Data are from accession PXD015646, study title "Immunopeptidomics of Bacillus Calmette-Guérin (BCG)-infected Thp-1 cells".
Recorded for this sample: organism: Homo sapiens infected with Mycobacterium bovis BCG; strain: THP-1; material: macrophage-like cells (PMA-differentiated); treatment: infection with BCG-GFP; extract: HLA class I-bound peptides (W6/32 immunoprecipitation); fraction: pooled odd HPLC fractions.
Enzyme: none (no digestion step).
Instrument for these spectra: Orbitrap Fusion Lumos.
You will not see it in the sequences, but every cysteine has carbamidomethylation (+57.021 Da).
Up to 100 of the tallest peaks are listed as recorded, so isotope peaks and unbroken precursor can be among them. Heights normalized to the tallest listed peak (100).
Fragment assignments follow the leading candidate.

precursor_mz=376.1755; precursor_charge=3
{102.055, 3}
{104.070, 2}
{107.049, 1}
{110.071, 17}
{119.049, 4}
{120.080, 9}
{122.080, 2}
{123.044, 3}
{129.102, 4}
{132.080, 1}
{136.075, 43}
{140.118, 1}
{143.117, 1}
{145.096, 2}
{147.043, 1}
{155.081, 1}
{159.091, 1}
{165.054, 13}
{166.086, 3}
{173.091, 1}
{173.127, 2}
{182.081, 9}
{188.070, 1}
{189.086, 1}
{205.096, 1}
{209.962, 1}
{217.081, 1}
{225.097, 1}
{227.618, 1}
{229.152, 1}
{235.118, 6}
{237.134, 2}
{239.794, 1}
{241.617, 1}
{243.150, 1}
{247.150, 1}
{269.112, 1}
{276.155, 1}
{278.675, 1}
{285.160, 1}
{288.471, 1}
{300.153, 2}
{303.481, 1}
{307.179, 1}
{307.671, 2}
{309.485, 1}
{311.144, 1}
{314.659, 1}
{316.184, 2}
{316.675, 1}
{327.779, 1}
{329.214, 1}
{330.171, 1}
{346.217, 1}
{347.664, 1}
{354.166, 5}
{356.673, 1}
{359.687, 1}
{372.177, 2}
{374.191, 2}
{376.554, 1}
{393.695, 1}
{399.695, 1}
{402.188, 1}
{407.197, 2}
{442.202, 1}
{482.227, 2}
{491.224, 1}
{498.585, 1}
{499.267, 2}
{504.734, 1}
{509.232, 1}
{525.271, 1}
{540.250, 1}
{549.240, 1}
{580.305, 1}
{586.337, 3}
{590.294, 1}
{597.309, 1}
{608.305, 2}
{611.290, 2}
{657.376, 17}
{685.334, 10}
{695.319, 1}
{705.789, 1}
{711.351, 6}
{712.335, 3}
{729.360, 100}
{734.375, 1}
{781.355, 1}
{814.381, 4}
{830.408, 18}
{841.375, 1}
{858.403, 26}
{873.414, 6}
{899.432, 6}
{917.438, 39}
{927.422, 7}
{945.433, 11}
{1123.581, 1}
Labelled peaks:
| m/z | ion |
|---|---|
| 182.081 | y1 +Y |
| 269.112 | y2 +S |
| 173.091 | b2 +TA |
| 243.150 | b4^2 +RR |
| 307.671 | b5^2 +E |
| 729.360 | b6 +D |
| 858.403 | b7 +E |
| 945.433 | b8 +S |
| 155.081 | b2-H2O |
| 597.309 | b5-NH3 |
| 711.351 | b6-H2O |
| 712.335 | b6-NH3 |
| 356.673 | b6-NH3^2 |
| 841.375 | b7-NH3 |
| 927.422 | b8-H2O |
| 145.096 | a2 |
| 830.408 | a7 |
| 917.438 | a8 |
| 189.086 | int(ES-CO) |
| 217.081 | int(ES) |
| 102.055 | imm(E) |
| 136.075 | imm(Y) |
Top hit: TARREDESY (prob. 99%)
Formula: C45H71N15O19; Calculated monoisotopic mass: 1125.5051 Da; Precursor error: -0.3 ppm; Matched intensity: 60%; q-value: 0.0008; Source protein: Exosome complex component 10 (EXOSC10, Q01780); Protein positions: 520-528; Stretches of unproven order: T1-A2